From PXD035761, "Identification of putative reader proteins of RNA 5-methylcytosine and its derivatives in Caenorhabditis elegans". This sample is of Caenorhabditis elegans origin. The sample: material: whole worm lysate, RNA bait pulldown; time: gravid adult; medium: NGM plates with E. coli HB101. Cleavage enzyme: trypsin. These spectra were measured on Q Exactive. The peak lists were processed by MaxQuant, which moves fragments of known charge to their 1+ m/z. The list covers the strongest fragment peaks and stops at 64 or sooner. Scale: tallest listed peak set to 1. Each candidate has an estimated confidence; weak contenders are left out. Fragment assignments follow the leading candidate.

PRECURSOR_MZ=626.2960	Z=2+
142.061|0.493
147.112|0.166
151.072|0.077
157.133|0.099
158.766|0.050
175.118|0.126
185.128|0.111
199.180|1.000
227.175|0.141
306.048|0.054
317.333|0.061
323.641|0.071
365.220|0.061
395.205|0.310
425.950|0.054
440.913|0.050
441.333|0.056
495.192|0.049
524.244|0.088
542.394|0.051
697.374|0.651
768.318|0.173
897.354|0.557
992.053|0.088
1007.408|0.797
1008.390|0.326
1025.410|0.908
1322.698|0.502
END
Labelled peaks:
m/z 175.118: y(1)
m/z 199.180: a(2)
m/z 227.175: b(2)
m/z 395.205: y(3)
m/z 524.244: y(4)
m/z 768.318: y(6)
m/z 897.354: y(7)
m/z 1007.408: y(8)-H2O
m/z 1008.390: y(8)-NH3
m/z 1025.410: y(8)
Interpretation: LIQEDEEGYR
Probability: 99%
Molecular formula: C53H82N14O21
Mass error: -0.4 ppm
Matched intensity: 62%
Bonds covered: 6 of 9
Source protein: Prion-like-(Q/N-rich)-domain-bearing protein (pqn-15, P91094)
Location: 1081-1090
Organism: Caenorhabditis elegans
Observed mass: 1250.577 Da